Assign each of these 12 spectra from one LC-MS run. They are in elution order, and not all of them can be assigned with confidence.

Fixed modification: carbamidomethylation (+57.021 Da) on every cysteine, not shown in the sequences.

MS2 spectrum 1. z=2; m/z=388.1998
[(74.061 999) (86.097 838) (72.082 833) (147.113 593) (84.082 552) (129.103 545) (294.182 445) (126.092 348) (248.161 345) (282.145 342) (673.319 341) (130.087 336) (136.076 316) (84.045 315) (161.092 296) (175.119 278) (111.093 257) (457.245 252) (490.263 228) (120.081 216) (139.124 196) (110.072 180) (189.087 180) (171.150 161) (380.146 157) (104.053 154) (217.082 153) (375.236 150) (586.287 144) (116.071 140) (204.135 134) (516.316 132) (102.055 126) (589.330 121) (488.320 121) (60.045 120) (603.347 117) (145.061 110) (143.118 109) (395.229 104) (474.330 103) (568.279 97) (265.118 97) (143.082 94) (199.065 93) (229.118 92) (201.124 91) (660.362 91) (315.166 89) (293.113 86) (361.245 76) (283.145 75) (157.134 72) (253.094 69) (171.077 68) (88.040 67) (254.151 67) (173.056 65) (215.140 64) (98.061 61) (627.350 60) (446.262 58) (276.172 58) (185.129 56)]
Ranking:
- DGDLTVR | 0.80
- another sequence or form | 0.20
Fragment assignments:
[(74.061 999) [Imm-T] (86.097 838) [Imm-L/I] (72.082 833) [Imm-V] (147.113 593) [?] (84.082 552) [?] (129.103 545) [?] (294.182 445) [?] (126.092 348) [?] (248.161 345) [?] (282.145 342) [?] (673.319 341) [?] (130.087 336) [?] (136.076 316) [?] (84.045 315) [?] (161.092 296) [?] (175.119 278) [y1] (111.093 257) [?] (457.245 252) [?] (490.263 228) [?] (120.081 216) [?] (139.124 196) [?] (110.072 180) [?] (189.087 180) [?] (171.150 161) [?] (380.146 157) [?] (104.053 154) [?] (217.082 153) [?] (375.236 150) [y3] (586.287 144) [?] (116.071 140) [?] (204.135 134) [?] (516.316 132) [?] (102.055 126) [?] (589.330 121) [?] (488.320 121) [y4] (60.045 120) [?] (603.347 117) [y5] (145.061 110) [a2] (143.118 109) [?] (395.229 104) [?] (474.330 103) [?] (568.279 97) [?] (265.118 97) [?] (143.082 94) [?] (199.065 93) [?] (229.118 92) [?] (201.124 91) [?] (660.362 91) [y6] (315.166 89) [?] (293.113 86) [?] (361.245 76) [?] (283.145 75) [?] (157.134 72) [?] (253.094 69) [?] (171.077 68) [?] (88.040 67) [a1] (254.151 67) [?] (173.056 65) [b2] (215.140 64) [?] (98.061 61) [?] (627.350 60) [?] (446.262 58) [?] (276.172 58) [?] (185.129 56) [?]]

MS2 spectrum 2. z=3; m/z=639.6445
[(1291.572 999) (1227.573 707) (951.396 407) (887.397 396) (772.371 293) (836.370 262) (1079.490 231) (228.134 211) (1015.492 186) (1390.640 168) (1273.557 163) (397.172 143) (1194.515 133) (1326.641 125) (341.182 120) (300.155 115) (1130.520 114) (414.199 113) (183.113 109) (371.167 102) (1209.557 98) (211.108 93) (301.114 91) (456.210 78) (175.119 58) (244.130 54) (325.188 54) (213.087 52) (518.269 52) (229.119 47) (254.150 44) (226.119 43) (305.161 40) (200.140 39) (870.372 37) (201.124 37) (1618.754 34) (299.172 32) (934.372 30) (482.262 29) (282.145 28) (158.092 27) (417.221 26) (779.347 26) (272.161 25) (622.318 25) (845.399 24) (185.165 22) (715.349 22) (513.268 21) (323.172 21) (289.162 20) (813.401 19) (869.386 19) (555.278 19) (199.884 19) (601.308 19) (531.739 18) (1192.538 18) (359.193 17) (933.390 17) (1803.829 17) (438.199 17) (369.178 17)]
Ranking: none found

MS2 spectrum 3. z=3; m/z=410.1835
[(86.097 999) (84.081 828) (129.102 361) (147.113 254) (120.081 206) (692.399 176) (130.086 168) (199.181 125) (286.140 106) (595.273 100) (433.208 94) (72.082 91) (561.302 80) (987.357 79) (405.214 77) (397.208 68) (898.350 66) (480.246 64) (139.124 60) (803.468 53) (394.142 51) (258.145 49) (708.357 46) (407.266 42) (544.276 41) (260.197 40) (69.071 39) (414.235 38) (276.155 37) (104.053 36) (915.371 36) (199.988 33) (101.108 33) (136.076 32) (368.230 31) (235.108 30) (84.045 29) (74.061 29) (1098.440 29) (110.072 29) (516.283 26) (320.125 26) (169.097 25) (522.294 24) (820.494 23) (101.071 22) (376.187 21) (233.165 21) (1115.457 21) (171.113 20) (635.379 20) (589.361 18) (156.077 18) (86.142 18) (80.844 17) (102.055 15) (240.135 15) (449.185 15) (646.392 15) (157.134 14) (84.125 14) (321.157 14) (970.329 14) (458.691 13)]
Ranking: not identified

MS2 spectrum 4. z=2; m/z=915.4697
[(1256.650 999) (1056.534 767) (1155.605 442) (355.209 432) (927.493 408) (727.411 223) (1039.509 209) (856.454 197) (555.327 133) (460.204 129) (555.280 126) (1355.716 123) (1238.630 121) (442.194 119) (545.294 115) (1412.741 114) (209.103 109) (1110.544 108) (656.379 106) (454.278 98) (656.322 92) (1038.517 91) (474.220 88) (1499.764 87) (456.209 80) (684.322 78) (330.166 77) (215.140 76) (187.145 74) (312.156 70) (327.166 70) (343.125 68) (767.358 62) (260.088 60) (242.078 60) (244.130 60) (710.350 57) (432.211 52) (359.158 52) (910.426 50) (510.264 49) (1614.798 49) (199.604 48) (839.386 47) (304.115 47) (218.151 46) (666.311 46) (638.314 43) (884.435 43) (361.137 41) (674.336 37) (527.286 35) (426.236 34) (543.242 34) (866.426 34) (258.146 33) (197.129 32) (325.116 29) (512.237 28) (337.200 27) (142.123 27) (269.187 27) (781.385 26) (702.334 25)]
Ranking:
- LTDSGVTVEAEATTVHAK at M+1 | 0.90
Modified residues: none
Molecular formula: C77H129N21O30
Theoretical neutral mass: 1827.9214 Da
Cleavages seen: 15 of 17
Fragment assignments:
[(1256.650 999) [y12] (1056.534 767) [y10] (1155.605 442) [y11] (355.209 432) [y3] (927.493 408) [y9] (727.411 223) [y7] (1039.509 209) [y10-NH3] (856.454 197) [y8] (555.327 133) [y5] (460.204 129) [?] (555.280 126) [b6-H2O] (1355.716 123) [y13] (1238.630 121) [y12-H2O] (442.194 119) [?] (545.294 115) [?] (1412.741 114) [y14] (209.103 109) [int. HA] (1110.544 108) [?] (656.379 106) [y6] (454.278 98) [y4] (656.322 92) [b7-H2O] (1038.517 91) [y10-H2O] (474.220 88) [b5] (1499.764 87) [y15] (456.209 80) [b5-H2O] (684.322 78) [?] (330.166 77) [b3] (215.140 76) [b2] (187.145 74) [a2] (312.156 70) [b3-H2O] (327.166 70) [?] (343.125 68) [?] (767.358 62) [?] (260.088 60) [int. DSG] (242.078 60) [int. DSG-H2O] (244.130 60) [int. SGV] (710.350 57) [?] (432.211 52) [?] (359.158 52) [int. DSGV] (910.426 50) [?] (510.264 49) [?] (1614.798 49) [y16] (199.604 48) [?] (839.386 47) [?] (304.115 47) [int. TDS] (218.151 46) [y2] (666.311 46) [?] (638.314 43) [?] (884.435 43) [b9-H2O] (361.137 41) [int. TDSG] (674.336 37) [b7] (527.286 35) [?] (426.236 34) [?] (543.242 34) [?] (866.426 34) [?] (258.146 33) [int. GVT] (197.129 32) [b2-H2O] (325.116 29) [?] (512.237 28) [?] (337.200 27) [y3-H2O] (142.123 27) [?] (269.187 27) [?] (781.385 26) [?] (702.334 25) [?]]

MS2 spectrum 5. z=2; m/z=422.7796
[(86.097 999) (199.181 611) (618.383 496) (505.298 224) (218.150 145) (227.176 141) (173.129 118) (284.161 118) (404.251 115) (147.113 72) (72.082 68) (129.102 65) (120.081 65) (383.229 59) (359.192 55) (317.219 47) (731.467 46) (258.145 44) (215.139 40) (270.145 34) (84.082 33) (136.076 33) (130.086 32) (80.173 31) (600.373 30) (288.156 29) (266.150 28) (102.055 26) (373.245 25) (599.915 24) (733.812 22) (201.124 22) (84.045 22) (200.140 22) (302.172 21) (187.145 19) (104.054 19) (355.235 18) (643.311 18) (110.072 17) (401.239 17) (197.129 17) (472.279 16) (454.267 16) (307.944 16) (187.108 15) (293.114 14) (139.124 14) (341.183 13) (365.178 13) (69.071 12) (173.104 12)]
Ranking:
- LIITSVAK | 0.99
Modified residues: none
Molecular formula: C39H73N9O11
Theoretical neutral mass: 843.5430 Da
Precursor error: +2.0 ppm
Cleavages seen: 7 of 7
From protein: Beta sliding clamp (dnaN, A0A0B7GV75)
Fragment assignments:
[(86.097 999) [Imm-L/I] (199.181 611) [a2] (618.383 496) [y6] (505.298 224) [y5] (218.150 145) [y2] (227.176 141) [b2] (173.129 118) [?] (284.161 118) [int. ITS-H2O] (404.251 115) [y4] (147.113 72) [y1] (72.082 68) [Imm-V] (129.102 65) [y1-H2O] (120.081 65) [?] (383.229 59) [?] (359.192 55) [int. TSVA] (317.219 47) [y3] (731.467 46) [y7] (258.145 44) [int. SVA] (215.139 40) [int. IT] (270.145 34) [int. TSV-H2O] (84.082 33) [Imm-K-NH3] (136.076 33) [?] (130.086 32) [y1-NH3] (80.173 31) [?] (600.373 30) [y6-H2O] (288.156 29) [int. TSV] (266.150 28) [?] (102.055 26) [?] (373.245 25) [?] (599.915 24) [?] (733.812 22) [?] (201.124 22) [y2-NH3] (84.045 22) [?] (200.140 22) [y2-H2O] (302.172 21) [int. ITS] (187.145 19) [int. IT-CO] (104.054 19) [?] (355.235 18) [?] (643.311 18) [?] (110.072 17) [?] (401.239 17) [int. ITSV] (197.129 17) [int. IT-H2O] (472.279 16) [?] (454.267 16) [?] (307.944 16) [?] (187.108 15) [int. SV] (293.114 14) [?] (139.124 14) [?] (341.183 13) [?] (365.178 13) [?] (69.071 12) [?] (173.104 12) [?]]

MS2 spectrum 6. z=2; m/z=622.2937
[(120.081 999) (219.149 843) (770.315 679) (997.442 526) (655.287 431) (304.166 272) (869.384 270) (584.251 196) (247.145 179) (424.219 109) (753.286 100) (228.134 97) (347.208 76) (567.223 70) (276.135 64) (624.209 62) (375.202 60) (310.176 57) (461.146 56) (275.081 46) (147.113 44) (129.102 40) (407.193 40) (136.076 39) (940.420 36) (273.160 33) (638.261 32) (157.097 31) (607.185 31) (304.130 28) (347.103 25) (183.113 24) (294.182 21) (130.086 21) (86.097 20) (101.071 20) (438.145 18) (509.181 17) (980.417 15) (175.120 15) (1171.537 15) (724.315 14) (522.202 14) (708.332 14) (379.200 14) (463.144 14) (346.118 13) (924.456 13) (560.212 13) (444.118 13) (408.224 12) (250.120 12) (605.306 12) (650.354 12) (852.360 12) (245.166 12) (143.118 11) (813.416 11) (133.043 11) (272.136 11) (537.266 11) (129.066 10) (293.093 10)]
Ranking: unknown

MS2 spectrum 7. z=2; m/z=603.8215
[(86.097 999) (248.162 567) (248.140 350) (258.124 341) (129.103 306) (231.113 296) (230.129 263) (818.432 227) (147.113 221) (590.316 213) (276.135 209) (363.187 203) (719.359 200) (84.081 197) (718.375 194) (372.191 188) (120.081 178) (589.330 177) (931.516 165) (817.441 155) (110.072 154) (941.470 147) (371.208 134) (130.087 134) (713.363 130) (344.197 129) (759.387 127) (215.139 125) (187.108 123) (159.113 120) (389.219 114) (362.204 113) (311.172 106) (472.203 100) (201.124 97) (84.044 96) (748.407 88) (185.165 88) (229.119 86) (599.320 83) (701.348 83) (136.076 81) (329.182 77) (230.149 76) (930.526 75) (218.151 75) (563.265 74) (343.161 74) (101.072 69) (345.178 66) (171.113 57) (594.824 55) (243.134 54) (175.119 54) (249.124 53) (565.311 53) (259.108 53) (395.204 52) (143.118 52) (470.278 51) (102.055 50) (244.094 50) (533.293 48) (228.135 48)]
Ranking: unknown

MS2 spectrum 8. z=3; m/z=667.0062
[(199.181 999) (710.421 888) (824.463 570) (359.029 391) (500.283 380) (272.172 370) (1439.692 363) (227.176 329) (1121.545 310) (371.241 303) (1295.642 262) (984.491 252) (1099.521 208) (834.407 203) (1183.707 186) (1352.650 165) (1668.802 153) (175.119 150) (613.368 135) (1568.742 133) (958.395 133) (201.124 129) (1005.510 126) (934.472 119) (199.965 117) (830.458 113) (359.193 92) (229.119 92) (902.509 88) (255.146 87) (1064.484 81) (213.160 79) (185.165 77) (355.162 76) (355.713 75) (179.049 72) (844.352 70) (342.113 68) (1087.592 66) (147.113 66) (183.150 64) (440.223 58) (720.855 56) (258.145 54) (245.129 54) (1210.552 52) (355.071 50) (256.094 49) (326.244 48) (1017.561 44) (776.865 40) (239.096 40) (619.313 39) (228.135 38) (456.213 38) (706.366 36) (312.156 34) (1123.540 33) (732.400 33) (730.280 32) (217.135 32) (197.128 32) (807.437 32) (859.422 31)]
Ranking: not identified

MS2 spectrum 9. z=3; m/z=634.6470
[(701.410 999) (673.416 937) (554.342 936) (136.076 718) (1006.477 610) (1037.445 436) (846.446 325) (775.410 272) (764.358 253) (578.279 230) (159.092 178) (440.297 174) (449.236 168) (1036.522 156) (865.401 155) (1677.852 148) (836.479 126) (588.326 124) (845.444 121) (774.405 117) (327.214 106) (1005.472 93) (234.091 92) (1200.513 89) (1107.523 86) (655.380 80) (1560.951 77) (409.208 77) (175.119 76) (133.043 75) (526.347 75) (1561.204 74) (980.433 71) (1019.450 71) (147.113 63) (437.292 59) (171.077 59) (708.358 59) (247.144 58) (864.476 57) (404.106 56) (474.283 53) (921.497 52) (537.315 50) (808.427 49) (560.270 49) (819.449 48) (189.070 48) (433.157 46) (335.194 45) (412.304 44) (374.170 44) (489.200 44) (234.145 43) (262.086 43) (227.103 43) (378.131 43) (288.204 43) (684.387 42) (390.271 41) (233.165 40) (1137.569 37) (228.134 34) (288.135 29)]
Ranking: unknown

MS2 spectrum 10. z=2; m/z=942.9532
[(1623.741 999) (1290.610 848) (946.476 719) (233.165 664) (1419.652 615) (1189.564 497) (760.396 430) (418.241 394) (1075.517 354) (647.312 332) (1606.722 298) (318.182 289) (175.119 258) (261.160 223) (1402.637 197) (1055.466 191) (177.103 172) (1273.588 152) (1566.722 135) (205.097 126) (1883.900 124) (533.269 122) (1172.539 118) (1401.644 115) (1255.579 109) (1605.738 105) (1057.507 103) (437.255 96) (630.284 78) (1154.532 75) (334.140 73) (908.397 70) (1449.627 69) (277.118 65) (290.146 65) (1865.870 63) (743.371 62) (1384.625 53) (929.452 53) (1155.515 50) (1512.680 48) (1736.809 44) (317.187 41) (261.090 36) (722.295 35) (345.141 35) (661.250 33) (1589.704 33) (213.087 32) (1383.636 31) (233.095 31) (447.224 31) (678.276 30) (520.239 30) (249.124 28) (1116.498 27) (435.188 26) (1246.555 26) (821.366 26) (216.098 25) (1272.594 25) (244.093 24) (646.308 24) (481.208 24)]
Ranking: not identified
A peptide near this m/z would explain some peaks: FIGFETNEWLNDKDR (2+), giving y1 = 175.119 | b2 = 261.160 | y2 = 290.146 | b3 = 318.182 | y3 = 418.241 | y4 = 533.269 | y5 = 647.312 | y6 = 760.396 | y7 = 946.476 | y8 = 1075.517 | y9 = 1189.564 | y10 = 1290.610 | y11 = 1419.652 | y12 = 1566.722 | y13 = 1623.741

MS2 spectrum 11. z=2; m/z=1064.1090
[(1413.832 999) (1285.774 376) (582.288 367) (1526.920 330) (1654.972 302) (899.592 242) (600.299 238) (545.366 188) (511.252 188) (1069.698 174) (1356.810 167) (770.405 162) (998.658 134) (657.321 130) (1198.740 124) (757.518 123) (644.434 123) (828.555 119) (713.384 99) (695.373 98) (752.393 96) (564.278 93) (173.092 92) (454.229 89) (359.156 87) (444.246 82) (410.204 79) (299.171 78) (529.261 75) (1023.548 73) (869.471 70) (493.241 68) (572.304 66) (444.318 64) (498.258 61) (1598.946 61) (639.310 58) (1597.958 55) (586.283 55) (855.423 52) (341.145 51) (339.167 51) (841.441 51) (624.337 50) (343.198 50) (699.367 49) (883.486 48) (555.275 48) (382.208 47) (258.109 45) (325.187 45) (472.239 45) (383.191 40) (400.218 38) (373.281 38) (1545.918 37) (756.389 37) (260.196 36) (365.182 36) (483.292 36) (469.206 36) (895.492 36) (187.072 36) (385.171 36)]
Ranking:
- TAEGLGAIGASEAVAALVTALLK at M+1 | 0.90
Modified residues: none
Molecular formula: C94H164N24O31
Theoretical neutral mass: 2125.1994 Da
Cleavages seen: 19 of 22
Fragment assignments:
[(1413.832 999) [y15] (1285.774 376) [y13] (582.288 367) [b7-H2O] (1526.920 330) [y16] (1654.972 302) [y18] (899.592 242) [y9] (600.299 238) [b7] (545.366 188) [y5] (511.252 188) [b6-H2O] (1069.698 174) [y11] (1356.810 167) [y14] (770.405 162) [b9] (998.658 134) [y10] (657.321 130) [?] (1198.740 124) [y12] (757.518 123) [y7] (644.434 123) [y6] (828.555 119) [y8] (713.384 99) [b8] (695.373 98) [b8-H2O] (752.393 96) [b9-H2O] (564.278 93) [?] (173.092 92) [b2] (454.229 89) [b5-H2O] (359.156 87) [b4] (444.246 82) [a5] (410.204 79) [?] (299.171 78) [int. GLGA] (529.261 75) [b6] (1023.548 73) [?] (869.471 70) [?] (493.241 68) [?] (572.304 66) [a7] (444.318 64) [y4] (498.258 61) [?] (1598.946 61) [?] (639.310 58) [?] (1597.958 55) [y17] (586.283 55) [?] (855.423 52) [?] (341.145 51) [b4-H2O] (339.167 51) [?] (841.441 51) [b10] (624.337 50) [?] (343.198 50) [?] (699.367 49) [?] (883.486 48) [?] (555.275 48) [?] (382.208 47) [?] (258.109 45) [int. AEG] (325.187 45) [?] (472.239 45) [b5] (383.191 40) [?] (400.218 38) [?] (373.281 38) [y3] (1545.918 37) [?] (756.389 37) [?] (260.196 36) [y2] (365.182 36) [?] (483.292 36) [?] (469.206 36) [?] (895.492 36) [?] (187.072 36) [int. EG] (385.171 36) [?]]

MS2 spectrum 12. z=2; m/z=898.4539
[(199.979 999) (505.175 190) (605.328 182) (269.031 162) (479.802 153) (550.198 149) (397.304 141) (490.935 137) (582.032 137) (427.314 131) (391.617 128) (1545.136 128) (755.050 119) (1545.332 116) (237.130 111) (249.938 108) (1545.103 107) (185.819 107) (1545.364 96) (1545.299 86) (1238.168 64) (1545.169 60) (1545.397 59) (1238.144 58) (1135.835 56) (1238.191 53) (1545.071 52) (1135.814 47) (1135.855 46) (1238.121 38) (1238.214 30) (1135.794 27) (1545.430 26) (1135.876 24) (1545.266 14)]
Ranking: no reliable match

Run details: The sample: organism: Treponema phagedenis; material: cell pellet. Digestion was done with trypsin. The mass spectrometer was Q Exactive.